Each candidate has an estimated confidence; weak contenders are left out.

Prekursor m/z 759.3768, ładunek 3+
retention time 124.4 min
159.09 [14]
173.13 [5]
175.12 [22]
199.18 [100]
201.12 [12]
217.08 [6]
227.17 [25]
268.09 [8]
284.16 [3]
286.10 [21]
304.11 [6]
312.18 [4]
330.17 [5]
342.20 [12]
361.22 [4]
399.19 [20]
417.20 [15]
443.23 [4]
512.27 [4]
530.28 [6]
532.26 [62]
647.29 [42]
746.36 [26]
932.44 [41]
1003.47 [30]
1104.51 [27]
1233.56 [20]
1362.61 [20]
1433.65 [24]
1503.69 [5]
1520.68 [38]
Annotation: y1 +R at 175.12, y2 +H at 312.18, y4 +GY at 532.26, y5 +D at 647.29, y6 +V at 746.36, y7 +W at 932.44, y8 +A at 1003.47, y9 +T at 1104.51, y10 +E at 1233.56, y11 +E at 1362.61, y12 +A at 1433.65, y13 +S at 1520.68, b2 +LI at 227.17, b3 +D at 342.20, b5 +TS at 530.28, b5-H2O at 512.27, a2 at 199.18, internal SL-CO at 173.13, internal SL at 201.12, internal DT at 217.08, internal DTS-H2O at 286.10, internal DTS at 304.11, internal IDT at 330.17, internal IDTS at 417.20, immonium W at 159.09
Suggested sequence: LIDTSLLSAEETAWVDGYHR - 0.99
Mods: none
Error: -1.5 ppm
Explained intensity: 93%
Backbone bonds with an ion: 15 of 19
Source protein: Uncharacterized protein (CHLRE_09g408851v5, A0A2K3DFG8)
Precursor neutral mass: 2275.109 Da

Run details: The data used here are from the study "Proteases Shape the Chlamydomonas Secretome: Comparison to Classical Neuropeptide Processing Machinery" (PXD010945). Organism(s): Chlamydomonas reinhardtii. The sample: material: soluble secretome of mating gametes; extract: SDS-PAGE gel slice, tryptic digest. Digestion: trypsin. These spectra were measured on Orbitrap Fusion.